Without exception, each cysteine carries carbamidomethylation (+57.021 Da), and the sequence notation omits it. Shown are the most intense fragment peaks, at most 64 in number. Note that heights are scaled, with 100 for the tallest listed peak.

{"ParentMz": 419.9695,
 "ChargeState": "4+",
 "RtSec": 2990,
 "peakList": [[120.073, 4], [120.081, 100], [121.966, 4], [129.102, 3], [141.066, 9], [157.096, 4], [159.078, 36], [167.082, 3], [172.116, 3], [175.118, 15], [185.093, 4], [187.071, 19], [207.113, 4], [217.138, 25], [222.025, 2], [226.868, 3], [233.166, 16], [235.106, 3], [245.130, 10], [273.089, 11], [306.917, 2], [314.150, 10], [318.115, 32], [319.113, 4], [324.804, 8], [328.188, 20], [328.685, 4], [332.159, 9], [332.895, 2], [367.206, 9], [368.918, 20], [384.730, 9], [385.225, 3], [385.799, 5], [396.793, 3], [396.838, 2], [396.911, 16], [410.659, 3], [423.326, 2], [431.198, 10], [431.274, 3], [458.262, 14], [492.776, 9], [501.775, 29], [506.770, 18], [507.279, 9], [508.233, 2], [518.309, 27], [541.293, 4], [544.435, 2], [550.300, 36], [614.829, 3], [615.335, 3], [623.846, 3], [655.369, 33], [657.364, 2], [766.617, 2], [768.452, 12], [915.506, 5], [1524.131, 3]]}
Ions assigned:
  175.12 y_1
  431.27 y_3
  518.31 y_4
  655.37 y_5
  328.19 y_5++
  768.45 y_6
  384.73 y_6++
  915.51 y_7
  458.26 y_7++
  501.78 y_8++
  550.30 y_9++
  367.21 y_9+++
  623.85 y_10++
  187.07 b_2
  318.12 b_3
  431.20 b_4
  492.78 y_8-H2O++
  541.29 y_9-H2O++
  614.83 y_10-H2O++
  615.34 y_10-NH3++
  159.08 a_2
  157.10 int(PS-CO)
  167.08 int(PS-H2O)
  185.09 int(PS)
  245.13 int(FP)
  314.15 int(FPS-H2O)
  332.16 int(FPS)
  120.08 immonium F
Plausible peptides:
* DAMLFPSFIHSQKR [99%]
PTMs: none
Formula: C76H117N21O20S
Calculated monoisotopic mass: 1675.8504 Da
Mass error: -0.9 ppm
Backbone bonds with an ion: 11 of 13
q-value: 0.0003
Measured neutral mass: 1675.849 Da

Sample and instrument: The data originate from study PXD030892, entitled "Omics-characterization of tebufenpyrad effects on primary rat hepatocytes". The sample material stems from Rattus norvegicus. Sample details: treatment: vehicle (DMSO); dose: 0 µM (1% DMSO); time: 24 h. Proteins were proteolysed with trypsin. Measured on Q Exactive.